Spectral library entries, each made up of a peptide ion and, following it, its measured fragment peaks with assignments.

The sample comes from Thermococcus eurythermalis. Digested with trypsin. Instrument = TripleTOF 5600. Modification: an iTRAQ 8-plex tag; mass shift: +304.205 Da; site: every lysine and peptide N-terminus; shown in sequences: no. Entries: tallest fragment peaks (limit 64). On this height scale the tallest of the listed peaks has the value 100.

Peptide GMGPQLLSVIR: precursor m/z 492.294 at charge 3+
[133.09,29]
[141.09,16]
[145.10,16]
[147.11,25]
[149.02,15]
[153.11,20]
[155.08,13]
[158.09,14] y1-17
[159.11,12]
[163.10,54]
[163.11,23]
[166.10,13]
[172.11,19]
[175.12,37] y1
[176.12,18]
[177.11,12]
[193.05,18]
[199.18,11]
[201.18,31]
[203.18,14]
[219.20,17]
[226.12,19]
[271.17,20]
[271.18,22]
[283.14,15] int. GPQ
[288.20,15] y2
[296.20,14]
[305.21,13]
[362.23,89] b1
[373.15,17]
[376.24,16]
[387.27,12] y3
[388.25,19]
[404.27,23]
[404.29,16]
[406.25,20] y7-17(2+)
[418.28,12]
[451.31,19]
[459.28,11]
[465.29,21] a2
[474.30,79] y4
[477.30,32]
[517.36,27]
[550.29,100] b3
[550.31,42]
[569.38,10] y5-18
[576.35,10]
[587.38,71] y5
[587.41,11]
[700.45,11]
[700.47,30] y6
[700.49,14]
[739.40,18]
[739.41,15]
[747.42,17] a5
[775.39,21]
[775.41,23] b5
[811.51,14] y7-17
[811.54,12]
[828.55,11]
[886.48,11]
[1005.53,11]
[1033.53,14]
[1033.54,14]
Reliability: 0.99

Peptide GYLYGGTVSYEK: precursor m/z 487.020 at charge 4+
[110.07,17]
[136.07,100] Imm-Y
[140.03,12]
[141.09,6]
[141.10,5]
[143.10,14]
[143.11,5]
[145.10,6]
[145.11,10]
[147.11,11]
[158.09,6]
[159.10,6]
[160.09,14]
[163.10,8]
[166.10,9]
[171.07,5]
[173.13,5]
[175.12,7]
[183.15,4]
[201.18,35]
[203.18,13]
[203.19,5]
[205.19,4]
[215.12,4]
[219.19,22]
[221.09,6]
[221.19,11]
[223.11,7]
[253.09,4]
[255.09,77]
[269.16,5]
[270.15,5]
[273.11,5]
[305.21,18]
[305.22,6]
[350.14,9]
[361.15,6]
[362.23,27] b1
[369.26,9]
[376.25,7]
[418.29,5]
[420.23,5]
[450.31,4]
[451.31,54] y1
[461.30,5]
[474.33,4]
[497.30,23] a2
[497.32,6]
[508.33,22]
[508.36,5]
[525.29,49] b2
[532.34,5]
[562.35,6] y2-18
[562.37,4]
[564.40,6]
[580.36,13] y2
[610.38,8] a3
[621.42,7]
[638.37,11]
[638.39,11] b3
[743.43,4] y3
[758.48,5]
[801.44,6] b4
[998.56,4]
Reliability: 0.90